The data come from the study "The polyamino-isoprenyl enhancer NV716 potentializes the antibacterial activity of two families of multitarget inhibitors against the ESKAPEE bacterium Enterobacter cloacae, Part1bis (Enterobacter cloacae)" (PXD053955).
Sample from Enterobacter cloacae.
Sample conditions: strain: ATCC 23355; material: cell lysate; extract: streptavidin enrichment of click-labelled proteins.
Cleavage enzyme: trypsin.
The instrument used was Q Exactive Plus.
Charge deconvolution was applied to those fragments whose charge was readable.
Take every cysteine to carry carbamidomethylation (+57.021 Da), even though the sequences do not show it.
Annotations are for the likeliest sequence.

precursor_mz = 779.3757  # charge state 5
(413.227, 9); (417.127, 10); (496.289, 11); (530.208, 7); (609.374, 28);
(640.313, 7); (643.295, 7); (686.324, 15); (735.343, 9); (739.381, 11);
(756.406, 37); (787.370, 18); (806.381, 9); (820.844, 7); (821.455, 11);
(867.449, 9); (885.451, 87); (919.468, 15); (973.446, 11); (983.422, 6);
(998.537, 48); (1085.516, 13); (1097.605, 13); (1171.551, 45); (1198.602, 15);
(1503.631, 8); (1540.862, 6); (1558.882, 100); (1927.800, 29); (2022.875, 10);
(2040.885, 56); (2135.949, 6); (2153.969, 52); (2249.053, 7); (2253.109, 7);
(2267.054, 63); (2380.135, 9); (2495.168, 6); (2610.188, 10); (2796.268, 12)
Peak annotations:
y3	413.227
y6	686.324
y7	787.370
y8	973.446
y10	1171.551
y13	1503.631
y14²⁺	820.844
y17	1927.800
y18	2040.885
y19	2153.969
y20	2267.054
y21	2380.135
y22	2495.168
y23	2610.188
y25	2796.268
b4	496.289
b5	609.374
b6	756.406
b7	885.451
b8	998.537
b9	1097.605
y18-H2O	2022.875
y19-H2O	2135.949
y20-H2O	2249.053
b6-NH3	739.381
b7-CH4SO	821.455
internal GEDD	417.127
Interpretation: RLPELM(+15.99)ELVGEDDILILTADHGCDPTWTGTDHTR
Estimated confidence: 99%
Other candidates: none
Calculated monoisotopic mass: 3891.8408 Da | Precursor mass error: +0.4 ppm | Explained intensity: 75% | Cleavages seen: 20 of 33 | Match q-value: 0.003 | From protein: Phosphopentomutase (deoB, A0AAW6S8W1) | Order not fixed by the main ion series: R1-E4, G10-E11, T18-D20, G22-D24, P25-T26, G29-D31, H32-R34